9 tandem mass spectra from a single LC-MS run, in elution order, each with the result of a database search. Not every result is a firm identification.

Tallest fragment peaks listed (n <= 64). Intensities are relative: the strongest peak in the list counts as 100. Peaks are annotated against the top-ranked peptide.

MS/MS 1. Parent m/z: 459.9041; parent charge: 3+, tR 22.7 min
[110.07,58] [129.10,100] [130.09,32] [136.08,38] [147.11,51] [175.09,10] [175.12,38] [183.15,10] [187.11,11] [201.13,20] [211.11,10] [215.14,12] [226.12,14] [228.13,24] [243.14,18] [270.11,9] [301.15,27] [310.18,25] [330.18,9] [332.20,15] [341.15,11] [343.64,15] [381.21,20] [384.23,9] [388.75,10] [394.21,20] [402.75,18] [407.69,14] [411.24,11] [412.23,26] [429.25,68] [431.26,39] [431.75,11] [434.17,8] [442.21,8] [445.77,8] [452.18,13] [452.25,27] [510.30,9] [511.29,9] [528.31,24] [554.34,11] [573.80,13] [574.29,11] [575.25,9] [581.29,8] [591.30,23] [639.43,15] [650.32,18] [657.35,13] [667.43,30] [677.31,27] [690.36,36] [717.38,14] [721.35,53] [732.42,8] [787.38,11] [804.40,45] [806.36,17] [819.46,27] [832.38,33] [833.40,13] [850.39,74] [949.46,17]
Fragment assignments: y1 +K 147.11 | y2 +Y 310.18 | y3 +A 381.21 | y4 +A 452.25 | y5 +E 581.29 | y6 +S(-h2o) 650.32 | y7 +A 721.35 | y8 +E 850.39 | y9 +V 949.46 | b2 +KN 243.14 | b3 +S 330.18 | b4 +V 429.25 | b5 +V 528.31 | b6 +E 657.35 | y1-H2O 129.10 | y1-NH3 130.09 | y8-H2O 832.38 | b2-NH3 226.12 | b4-H2O 411.24 | b5-H2O 510.30 | b5-NH3 511.29 | EAS(-h2o) internal 270.11 | NSV internal 301.15 | AS(-h2o)EA internal 341.15 | imm Y 136.08
Putative IDs:
* KNSVVEAS(-h2o)EAAYK	0.85
Mods: dehydration on S8; Elemental formula: C60H96N16O21; Calculated mass: 1376.6936 Da; Neutral mass: 1376.690 Da

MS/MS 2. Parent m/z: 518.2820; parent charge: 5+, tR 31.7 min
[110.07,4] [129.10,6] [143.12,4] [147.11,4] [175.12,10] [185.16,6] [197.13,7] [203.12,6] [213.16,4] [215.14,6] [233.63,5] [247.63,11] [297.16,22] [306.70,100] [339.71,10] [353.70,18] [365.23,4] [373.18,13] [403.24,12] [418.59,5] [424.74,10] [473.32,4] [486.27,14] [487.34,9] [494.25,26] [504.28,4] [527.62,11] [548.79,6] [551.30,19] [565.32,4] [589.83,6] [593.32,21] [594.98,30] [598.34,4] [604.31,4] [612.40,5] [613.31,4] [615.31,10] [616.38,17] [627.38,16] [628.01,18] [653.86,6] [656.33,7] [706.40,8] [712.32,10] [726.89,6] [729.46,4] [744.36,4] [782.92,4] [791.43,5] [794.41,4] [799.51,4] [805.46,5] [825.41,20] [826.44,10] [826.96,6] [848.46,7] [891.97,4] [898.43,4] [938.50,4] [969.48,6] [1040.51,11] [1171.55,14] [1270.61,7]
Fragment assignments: y1 +R 175.12 | y5++ 306.70 | y14+++ 527.62 | y15+++ +A 551.30 | y16++ +M 891.97 | y16+++ 594.98 | y17+++ +V 628.01 | b4 494.25 | b4++ 247.63 | b5 +V 593.32 | b5++ 297.16 | b6 +I 706.40 | b6++ 353.70 | b7 +V 805.46 | b7++ 403.24 | b9++ +MA 504.28 | a5 565.32 | VI-CO internal 185.16 | VI internal 213.16 | imm H 110.07
Putative IDs:
* Q(deam)RAHVIVMAATNRPNSIDPALRR	0.85
Mods: deamidation on Q1; Elemental formula: C109H187N39O32S; Calculated mass: 2586.3925 Da; Protein: Transitional endoplasmic reticulum ATPase (VCP, P55072); Neutral mass: 2586.374 Da

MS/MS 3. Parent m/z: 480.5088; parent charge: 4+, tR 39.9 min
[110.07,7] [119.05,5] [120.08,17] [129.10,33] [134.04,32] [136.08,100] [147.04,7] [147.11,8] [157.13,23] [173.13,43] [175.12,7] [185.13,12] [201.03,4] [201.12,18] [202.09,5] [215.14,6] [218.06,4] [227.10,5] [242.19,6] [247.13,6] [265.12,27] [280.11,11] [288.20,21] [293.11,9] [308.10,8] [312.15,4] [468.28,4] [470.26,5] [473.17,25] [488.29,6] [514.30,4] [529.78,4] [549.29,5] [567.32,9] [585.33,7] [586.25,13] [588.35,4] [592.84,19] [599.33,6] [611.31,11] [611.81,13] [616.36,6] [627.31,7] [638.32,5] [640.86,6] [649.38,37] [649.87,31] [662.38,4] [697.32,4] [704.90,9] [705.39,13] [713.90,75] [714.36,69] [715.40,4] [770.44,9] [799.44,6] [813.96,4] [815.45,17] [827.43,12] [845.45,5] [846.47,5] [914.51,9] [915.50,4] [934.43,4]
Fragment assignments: y1 +K 147.11 | y4 +QGR 488.29 | y5 +Q 616.36 | y10++ 592.84 | y11++ +L 649.38 | y12++ +E 713.90 | y13++ +L 770.44 | y14++ +S 813.96 | b2 +YE 293.11 | y1-H2O 129.10 | y5-NH3 599.33 | y11-NH3++ 640.86 | y12-H2O++ 704.90 | y12-NH3++ 705.39 | a2 265.12 | imm Y 136.08
Putative IDs:
* YESLELCRPVLQQGRK	0.99
Mods: none; Elemental formula: C83H139N25O25S; Calculated mass: 1918.0095 Da; Neutral mass: 1918.006 Da

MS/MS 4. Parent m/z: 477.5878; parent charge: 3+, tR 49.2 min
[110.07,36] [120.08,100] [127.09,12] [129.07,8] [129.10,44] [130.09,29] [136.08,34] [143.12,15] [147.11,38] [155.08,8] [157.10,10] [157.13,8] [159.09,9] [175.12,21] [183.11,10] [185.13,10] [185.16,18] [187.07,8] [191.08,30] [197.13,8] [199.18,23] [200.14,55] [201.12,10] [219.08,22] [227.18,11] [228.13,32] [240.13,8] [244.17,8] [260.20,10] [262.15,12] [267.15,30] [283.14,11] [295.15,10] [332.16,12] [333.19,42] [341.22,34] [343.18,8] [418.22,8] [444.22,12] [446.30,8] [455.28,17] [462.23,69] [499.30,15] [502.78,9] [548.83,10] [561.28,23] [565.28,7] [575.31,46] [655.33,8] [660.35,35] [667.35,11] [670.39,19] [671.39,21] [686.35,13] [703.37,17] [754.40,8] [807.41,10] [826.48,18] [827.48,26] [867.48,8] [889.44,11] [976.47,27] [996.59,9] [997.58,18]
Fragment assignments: y1 +K 147.11 | y5 655.33 | y6 +V 754.40 | y7 +L 867.48 | y8++ +H 502.78 | y11++ +SEL 667.35 | y1-H2O 129.10 | y1-NH3 130.09 | y2-H2O 200.14 | y2-NH3 201.12 | a2 157.10 | imm H 110.07 | imm W 159.09
Putative IDs:
* PSELHLVHWNAK	0.90
Mods: none; Elemental formula: C66H99N19O17; Calculated mass: 1429.7466 Da; Neutral mass: 1429.742 Da

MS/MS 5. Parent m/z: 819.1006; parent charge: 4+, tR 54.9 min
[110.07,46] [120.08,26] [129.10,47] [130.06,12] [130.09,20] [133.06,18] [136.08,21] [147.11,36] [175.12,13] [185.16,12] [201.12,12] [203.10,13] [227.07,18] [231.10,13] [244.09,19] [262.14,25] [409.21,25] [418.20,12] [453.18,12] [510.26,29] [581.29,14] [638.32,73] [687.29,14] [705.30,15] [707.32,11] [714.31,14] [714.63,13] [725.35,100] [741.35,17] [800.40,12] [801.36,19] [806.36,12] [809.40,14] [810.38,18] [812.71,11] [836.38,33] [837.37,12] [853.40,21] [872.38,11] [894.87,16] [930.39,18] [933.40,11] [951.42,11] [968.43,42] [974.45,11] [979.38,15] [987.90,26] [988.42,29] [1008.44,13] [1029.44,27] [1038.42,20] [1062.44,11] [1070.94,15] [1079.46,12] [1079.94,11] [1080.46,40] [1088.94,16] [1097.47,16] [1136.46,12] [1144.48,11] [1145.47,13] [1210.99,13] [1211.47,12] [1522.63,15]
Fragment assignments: y1 +K 147.11 | y2 +D 262.14 | y3 +F 409.21 | y4 +T 510.26 | y5 +A 581.29 | y6 +G 638.32 | y7 +S 725.35 | y8 +Q 853.40 | y9 +D 968.43 | y10 +E 1097.47 | b6 687.29 | b7++ +W(diox) 453.18 | b12 1522.63 | b14++ +HE 894.87 | b15++ +A 930.39 | b16++ +D 987.90 | b17++ +T 1038.42 | b18++ +T 1088.94 | b20++ +ED 1210.99 | y1-H2O 129.10 | y1-NH3 130.09 | y8-NH3 836.38 | y8-H2O++ 418.20 | y9-NH3 951.42 | y10-H2O 1079.46 | y10-NH3 1080.46 | y18-NH3++ 988.42 | b16-NH3++ 979.38 | b17-H2O++ 1029.44 | b18-H2O++ 1079.94 | b19-H2O++ 1144.48 | TV internal 201.12 | TT internal 203.10 | TE internal 231.10 | DQ internal 244.09 | imm H 110.07 | imm F 120.08
Putative IDs:
* M(ox)TVAHMW(diox)FDNQIHEADTTEDQSGATFDK	0.45
* MTVAHM(ox)W(diox)FDNQIHEADTTEDQSGATFDK	0.35
* MTVAH(ox)MW(diox)FDNQIHEADTTEDQSGATFDK	0.05
The peaks do not settle the modification site.
Neutral mass: 3272.373 Da

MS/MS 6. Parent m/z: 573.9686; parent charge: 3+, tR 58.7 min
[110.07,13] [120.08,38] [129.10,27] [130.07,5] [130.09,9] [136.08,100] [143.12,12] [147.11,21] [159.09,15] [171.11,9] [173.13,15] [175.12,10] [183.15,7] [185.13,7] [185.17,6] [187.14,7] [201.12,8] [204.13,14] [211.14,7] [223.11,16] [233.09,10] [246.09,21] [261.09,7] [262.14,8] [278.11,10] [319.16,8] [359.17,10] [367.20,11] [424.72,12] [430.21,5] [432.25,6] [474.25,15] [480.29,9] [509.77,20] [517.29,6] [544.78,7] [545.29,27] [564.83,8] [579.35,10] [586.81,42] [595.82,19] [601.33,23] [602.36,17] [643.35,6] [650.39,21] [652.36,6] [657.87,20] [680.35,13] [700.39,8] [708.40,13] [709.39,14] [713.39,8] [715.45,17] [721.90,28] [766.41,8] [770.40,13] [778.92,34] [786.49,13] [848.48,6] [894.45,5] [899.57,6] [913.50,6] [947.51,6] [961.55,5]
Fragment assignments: y1 +K 147.11 | y2 +S(fo) 262.14 | y3 +G 319.16 | y4 +L 432.25 | y9++ 544.78 | y10++ +L 601.33 | y11++ +L 657.87 | y12++ +Q 721.90 | y13++ +N 778.92 | b2 +YN 278.11 | y1-H2O 129.10 | y1-NH3 130.09 | y12-NH3++ 713.39 | y13-NH3++ 770.40 | b2-NH3 261.09 | imm Y 136.08
Putative IDs:
* YNQLLRIEEELGS(fo)K	0.45
* YNQILRIEEELGS(fo)K	0.45
These differ only by I and L, which have the same mass.
Neutral mass: 1718.884 Da

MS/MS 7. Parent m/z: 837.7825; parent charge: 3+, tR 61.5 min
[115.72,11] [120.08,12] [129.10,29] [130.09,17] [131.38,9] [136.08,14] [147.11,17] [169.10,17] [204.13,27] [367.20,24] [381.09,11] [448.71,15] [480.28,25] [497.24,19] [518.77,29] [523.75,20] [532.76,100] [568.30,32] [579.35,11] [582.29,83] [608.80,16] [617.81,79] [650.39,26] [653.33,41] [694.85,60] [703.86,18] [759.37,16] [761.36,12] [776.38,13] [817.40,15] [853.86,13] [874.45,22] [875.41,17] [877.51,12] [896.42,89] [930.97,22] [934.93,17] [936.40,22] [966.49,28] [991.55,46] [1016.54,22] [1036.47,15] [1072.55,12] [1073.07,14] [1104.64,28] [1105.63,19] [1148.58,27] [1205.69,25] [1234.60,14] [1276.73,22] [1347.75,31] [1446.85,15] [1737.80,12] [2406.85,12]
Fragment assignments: y1 +K 147.11 | y2 +G 204.13 | y3 +Y 367.20 | y4 +L 480.28 | y5 +V 579.35 | y6 +A 650.39 | y8 +NL 877.51 | y9 +N 991.55 | y10 +L 1104.64 | y11 +T 1205.69 | y12 +A 1276.73 | y13 +A 1347.75 | y14 +V 1446.85 | b7 759.37 | b8 +H 896.42 | b8++ 448.71 | b9++ +P 497.24 | b10++ +A 532.76 | b11++ +V 582.29 | b12 +A 1234.60 | b12++ 617.81 | b13++ +A 653.33 | b14++ +T 703.86 | b17++ +LNN 874.45 | b18++ +L 930.97 | b19++ +A 966.49 | y1-H2O 129.10 | y1-NH3 130.09 | b10-H2O++ 523.75 | b12-H2O++ 608.80 | b14-H2O++ 694.85 | PA internal 169.10 | imm Y 136.08
Putative IDs:
* ESTLGRDHPAVAATLNNLAVLYGK as its M+1 isotope	0.99
Mods: none; Elemental formula: C110H180N32O35; Calculated mass: 2509.3289 Da; Protein: Kinesin light chain 4 (Klc4, Q9DBS5); Neutral mass: 2510.326 Da (M+1 peak)

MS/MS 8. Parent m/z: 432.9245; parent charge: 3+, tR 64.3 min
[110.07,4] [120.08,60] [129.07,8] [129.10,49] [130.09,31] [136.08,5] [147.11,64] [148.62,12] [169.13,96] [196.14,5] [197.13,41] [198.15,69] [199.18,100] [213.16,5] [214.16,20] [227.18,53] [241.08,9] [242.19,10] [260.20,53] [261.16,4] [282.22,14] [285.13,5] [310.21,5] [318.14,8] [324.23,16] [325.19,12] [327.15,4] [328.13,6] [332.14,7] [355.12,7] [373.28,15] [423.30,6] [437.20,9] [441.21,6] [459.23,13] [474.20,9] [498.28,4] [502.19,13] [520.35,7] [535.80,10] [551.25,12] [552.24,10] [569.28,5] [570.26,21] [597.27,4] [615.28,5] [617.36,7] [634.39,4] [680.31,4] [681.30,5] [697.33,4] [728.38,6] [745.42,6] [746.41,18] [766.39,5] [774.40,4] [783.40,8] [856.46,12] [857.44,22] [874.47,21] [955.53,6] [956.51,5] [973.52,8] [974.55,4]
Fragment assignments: y1 +K 147.11 | y2 +L 260.20 | y3 +L 373.28 | y4 +F 520.35 | y5 +N 634.39 | y7 +Q(-nh3)E 874.47 | y9++ +PV 535.80 | b2 +LL 227.18 | b3 +P 324.23 | b4 +V 423.30 | y1-H2O 129.10 | y1-NH3 130.09 | y2-H2O 242.19 | y5-NH3 617.36 | y6-H2O 745.42 | y6-NH3 746.41 | y7-H2O 856.46 | y7-NH3 857.44 | y8-H2O 955.53 | y8-NH3 956.51 | a2 199.18 | PV-CO internal 169.13 | PV internal 197.13 | Q(-nh3)E internal 241.08 | FL internal 261.16 | LPV internal 310.21 | Q(-nh3)EN internal 355.12 | PVQ(-nh3)E internal 437.20 | Q(-nh3)ENF internal 502.19 | PVQ(-nh3)EN internal 551.25 | imm F 120.08
Putative IDs:
* LLPVQ(-nh3)ENFLLK	0.55
* LLPVQEN(-nh3)FLLK	0.20
The peaks do not settle the modification site.
Neutral mass: 1295.752 Da

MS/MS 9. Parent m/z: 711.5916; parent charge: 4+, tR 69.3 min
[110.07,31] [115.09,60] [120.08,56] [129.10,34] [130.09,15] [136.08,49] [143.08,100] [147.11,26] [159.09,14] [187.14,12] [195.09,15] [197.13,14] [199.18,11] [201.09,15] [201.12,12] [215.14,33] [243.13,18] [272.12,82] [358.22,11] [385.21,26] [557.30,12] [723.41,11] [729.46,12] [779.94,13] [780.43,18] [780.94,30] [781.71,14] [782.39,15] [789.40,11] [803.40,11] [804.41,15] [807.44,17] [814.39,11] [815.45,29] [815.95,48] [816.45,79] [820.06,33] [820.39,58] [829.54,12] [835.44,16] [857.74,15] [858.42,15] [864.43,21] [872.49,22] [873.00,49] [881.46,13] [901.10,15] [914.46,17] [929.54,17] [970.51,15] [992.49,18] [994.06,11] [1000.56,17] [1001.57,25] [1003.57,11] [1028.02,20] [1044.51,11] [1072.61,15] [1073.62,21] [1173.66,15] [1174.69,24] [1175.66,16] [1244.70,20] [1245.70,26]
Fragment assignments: y7 864.43 | y8 +Q 992.49 | y16++ 970.51 | y17++ +D 1028.02 | y19+++ +C(cam)Q 781.71 | y20+++ +D 820.06 | y21+++ +I 857.74 | b2 +AA 143.08 | b3 +E 272.12 | b4 +I 385.21 | a2 115.09 | imm H 110.07 | imm W 159.09
Putative IDs:
* AAEIDC(cam)QDIEERLGHLQSSWDTLR as its M+1 isotope	0.85
Mods: carbamidomethylation on C6; Elemental formula: C119H188N36O43S; Calculated mass: 2841.3352 Da; Protein: Spectrin beta chain, erythrocytic (Sptb, P15508); Neutral mass: 2842.337 Da (M+1 peak)

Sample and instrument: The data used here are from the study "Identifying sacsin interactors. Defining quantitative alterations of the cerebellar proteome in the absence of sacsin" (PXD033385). Species in the dataset: Homo sapiens and Mus musculus. The sample: strain: C57BL/6; material: cerebellum; genotype: wild type; extract: whole tissue lysate (8 M urea); method: Orbitrap Exploris 480. The protein sample was treated with trypsin for digestion. Fragmentation used: HCD.